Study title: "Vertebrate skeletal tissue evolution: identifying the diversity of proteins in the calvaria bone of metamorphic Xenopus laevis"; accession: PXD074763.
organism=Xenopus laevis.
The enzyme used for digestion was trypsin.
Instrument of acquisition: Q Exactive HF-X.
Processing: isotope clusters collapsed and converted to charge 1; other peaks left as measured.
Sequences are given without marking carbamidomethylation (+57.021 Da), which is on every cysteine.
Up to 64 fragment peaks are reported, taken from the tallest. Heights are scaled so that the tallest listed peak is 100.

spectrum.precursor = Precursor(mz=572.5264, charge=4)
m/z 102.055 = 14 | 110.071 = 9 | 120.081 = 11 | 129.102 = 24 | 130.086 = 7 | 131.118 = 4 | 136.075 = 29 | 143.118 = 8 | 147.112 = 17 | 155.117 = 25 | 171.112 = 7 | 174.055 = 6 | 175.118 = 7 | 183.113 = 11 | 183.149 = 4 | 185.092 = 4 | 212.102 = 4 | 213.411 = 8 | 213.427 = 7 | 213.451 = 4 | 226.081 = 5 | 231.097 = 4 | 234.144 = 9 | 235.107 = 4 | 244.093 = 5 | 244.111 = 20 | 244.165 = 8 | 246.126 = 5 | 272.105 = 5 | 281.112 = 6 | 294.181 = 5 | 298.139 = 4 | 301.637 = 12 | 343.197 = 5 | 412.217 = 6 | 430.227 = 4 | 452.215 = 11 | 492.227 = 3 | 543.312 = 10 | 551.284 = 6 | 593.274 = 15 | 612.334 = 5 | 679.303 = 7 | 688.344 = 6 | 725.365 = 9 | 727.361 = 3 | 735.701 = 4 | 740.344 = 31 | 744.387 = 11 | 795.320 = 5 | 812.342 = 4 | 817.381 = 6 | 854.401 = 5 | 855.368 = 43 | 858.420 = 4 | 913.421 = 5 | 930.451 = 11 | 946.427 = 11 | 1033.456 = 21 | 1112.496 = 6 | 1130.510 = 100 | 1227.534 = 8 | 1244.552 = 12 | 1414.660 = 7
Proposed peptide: KDVSLSNEGLNPSEEHVSMSK
ID confidence: confident
Modifications: none
Molecular formula: C94H155N27O37S
Mass error: -1.4 ppm
Explained intensity: 55%
Backbone bonds with an ion: 16 of 20
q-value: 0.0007
Order not shown by the fragments: K1-V3, S6-N7, S18-M19
Labelled peaks:
102.06  immonium E
110.07  immonium H
129.10  y1-H2O
130.09  y1-NH3
143.12  int GL-CO
147.11  y1
171.11  int GL
185.09  int PS
212.10  int NP
226.08  int NE-H2O
234.14  y2
244.09  int NE
343.20  b3
412.22  b4-H2O
430.23  b4
452.22  y4
543.31  b5
551.28  y5
612.33  b6-H2O
679.30  int PSEEHV
688.34  y6
727.36  b7-NH3
744.39  b7
817.38  y7
913.42  b9-NH3
930.45  b9
946.43  y8
1033.46  y9
1112.50  y10-H2O
1130.51  y10
1227.53  y11-NH3
1244.55  y11
1414.66  y13